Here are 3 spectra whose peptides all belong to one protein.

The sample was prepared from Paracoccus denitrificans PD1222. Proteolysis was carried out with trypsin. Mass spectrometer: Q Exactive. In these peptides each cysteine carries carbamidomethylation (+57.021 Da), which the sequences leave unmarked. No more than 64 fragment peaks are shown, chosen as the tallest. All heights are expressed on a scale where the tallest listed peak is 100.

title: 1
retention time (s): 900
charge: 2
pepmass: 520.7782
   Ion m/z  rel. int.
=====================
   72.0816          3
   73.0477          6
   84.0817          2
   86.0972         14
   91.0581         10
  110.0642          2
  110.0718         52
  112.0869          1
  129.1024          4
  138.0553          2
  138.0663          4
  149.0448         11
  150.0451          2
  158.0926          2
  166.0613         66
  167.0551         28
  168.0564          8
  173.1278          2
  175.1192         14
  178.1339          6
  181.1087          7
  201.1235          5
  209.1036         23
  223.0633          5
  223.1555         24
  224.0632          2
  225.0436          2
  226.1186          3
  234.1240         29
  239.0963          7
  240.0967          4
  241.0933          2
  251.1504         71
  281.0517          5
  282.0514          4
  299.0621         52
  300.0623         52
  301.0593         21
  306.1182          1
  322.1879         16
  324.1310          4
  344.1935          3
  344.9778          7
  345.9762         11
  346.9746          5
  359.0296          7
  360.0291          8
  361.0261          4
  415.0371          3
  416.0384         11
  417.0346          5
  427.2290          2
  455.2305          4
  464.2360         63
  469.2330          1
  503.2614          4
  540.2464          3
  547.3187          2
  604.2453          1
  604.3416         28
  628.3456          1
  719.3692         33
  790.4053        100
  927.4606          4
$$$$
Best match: IHADGSVSVR
Conf.: 0.99
Peak assignments:
imm V	72.0816
imm L/I	86.0972
imm H	110.0718
imm R-NH3	112.0869
y1-NH3+	158.0926
y1+	175.1192
HA-CO internal	181.1087
HA internal	209.1036
a2+	223.1555
b2+	251.1504
b3+	322.1879
HAD internal	324.1310
y3-NH3+	344.1935
y9-H2O++	455.2305
y9++	464.2360
y5+	547.3187
y6+	604.3416
y7+	719.3692
y8+	790.4053
y9+	927.4606

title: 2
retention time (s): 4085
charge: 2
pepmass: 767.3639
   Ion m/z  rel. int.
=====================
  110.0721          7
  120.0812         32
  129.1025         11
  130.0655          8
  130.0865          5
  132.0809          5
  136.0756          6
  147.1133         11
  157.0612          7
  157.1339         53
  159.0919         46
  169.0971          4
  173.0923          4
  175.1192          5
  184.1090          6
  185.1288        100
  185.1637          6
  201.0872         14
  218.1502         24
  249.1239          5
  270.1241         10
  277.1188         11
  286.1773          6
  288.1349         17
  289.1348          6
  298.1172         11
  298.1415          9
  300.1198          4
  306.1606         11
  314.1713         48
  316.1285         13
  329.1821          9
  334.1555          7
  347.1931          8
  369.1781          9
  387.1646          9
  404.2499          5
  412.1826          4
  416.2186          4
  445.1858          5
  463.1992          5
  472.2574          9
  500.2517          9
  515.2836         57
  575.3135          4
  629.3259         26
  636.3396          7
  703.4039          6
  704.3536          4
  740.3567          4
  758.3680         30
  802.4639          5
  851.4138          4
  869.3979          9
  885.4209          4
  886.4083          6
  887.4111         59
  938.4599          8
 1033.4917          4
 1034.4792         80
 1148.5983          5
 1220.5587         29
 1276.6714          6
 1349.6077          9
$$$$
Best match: LAEWFEENPAEAK
Conf.: 0.99
Peak assignments:
imm F	120.0812
y1-H2O+	129.1025
y1-NH3+	130.0865
y1+	147.1133
a2+	157.1339
imm W	159.0919
PA internal	169.0971
AE-CO internal	173.0923
b2+	185.1288
AE internal	201.0872
y2+	218.1502
FE-CO internal	249.1239
FE internal	277.1188
a3+	286.1773
EW-CO internal	288.1349
EW-H2O internal	298.1172
PAE internal	298.1415
y6-H2O++	306.1606
b3+	314.1713
EW internal	316.1285
y3-H2O+	329.1821
WF internal	334.1555
y3+	347.1931
PAEA internal	369.1781
AEW internal	387.1646
ENPA internal	412.1826
EWF-H2O internal	445.1858
EWF internal	463.1992
a4+	472.2574
b4+	500.2517
y5+	515.2836
y6+	629.3259
y7-H2O+	740.3567
y7+	758.3680
y8-H2O+	869.3979
y8+	887.4111
y9+	1034.4792
y10+	1220.5587
y11+	1349.6077

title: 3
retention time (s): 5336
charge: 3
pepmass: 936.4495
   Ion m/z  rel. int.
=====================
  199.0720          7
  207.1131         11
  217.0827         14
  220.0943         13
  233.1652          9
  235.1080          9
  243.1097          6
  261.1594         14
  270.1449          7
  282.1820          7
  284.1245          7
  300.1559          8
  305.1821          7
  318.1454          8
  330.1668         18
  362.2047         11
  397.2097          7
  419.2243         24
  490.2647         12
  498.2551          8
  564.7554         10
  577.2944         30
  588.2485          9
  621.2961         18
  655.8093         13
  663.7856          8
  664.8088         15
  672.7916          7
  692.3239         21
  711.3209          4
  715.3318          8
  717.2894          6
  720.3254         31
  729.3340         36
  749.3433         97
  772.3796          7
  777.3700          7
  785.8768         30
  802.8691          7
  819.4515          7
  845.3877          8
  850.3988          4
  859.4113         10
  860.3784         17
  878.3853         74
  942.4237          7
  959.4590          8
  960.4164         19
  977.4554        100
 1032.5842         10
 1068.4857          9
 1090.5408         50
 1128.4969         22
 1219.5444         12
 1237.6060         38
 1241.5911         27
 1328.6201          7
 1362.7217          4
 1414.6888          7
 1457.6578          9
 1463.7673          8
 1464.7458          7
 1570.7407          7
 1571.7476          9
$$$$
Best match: LADCQEKDPALSELFIVEGDSAGGSAK
Conf.: 0.99
Peak assignments:
SE-H2O internal	199.0720
SE internal	217.0827
LF-CO internal	233.1652
LF internal	261.1594
PAL internal	282.1820
DPA internal	284.1245
b3+	300.1559
y3+	305.1821
LSE internal	330.1668
y4+	362.2047
DPAL internal	397.2097
y5+	419.2243
y6+	490.2647
PALSE internal	498.2551
b10++	564.7554
y7+	577.2944
b5+	588.2485
b11++	621.2961
b12-H2O++	655.8093
b12++	664.8088
y8+	692.3239
b6+	717.2894
b13-H2O++	720.3254
b13++	729.3340
y9+	749.3433
b14-NH3++	777.3700
b14++	785.8768
b7+	845.3877
b15-H2O++	850.3988
b15++	859.4113
y10-H2O+	860.3784
y10+	878.3853
b8+	960.4164
y11+	977.4554
y12+	1090.5408
b10+	1128.4969
y13+	1237.6060
b11+	1241.5911
b12+	1328.6201
b13+	1457.6578
b14+	1570.7407
b14+ M+1	1571.7476

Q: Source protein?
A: DNA gyrase subunit B (gyrB, A1AZ36).

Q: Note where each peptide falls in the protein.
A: IHADGSVSVR (69-78), LAEWFEENPAEAK (372-384), LADCQEKDPALSELFIVEGDSAGGSAK (422-448).

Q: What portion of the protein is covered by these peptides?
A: covered=50; length=812 residues; coverage=6%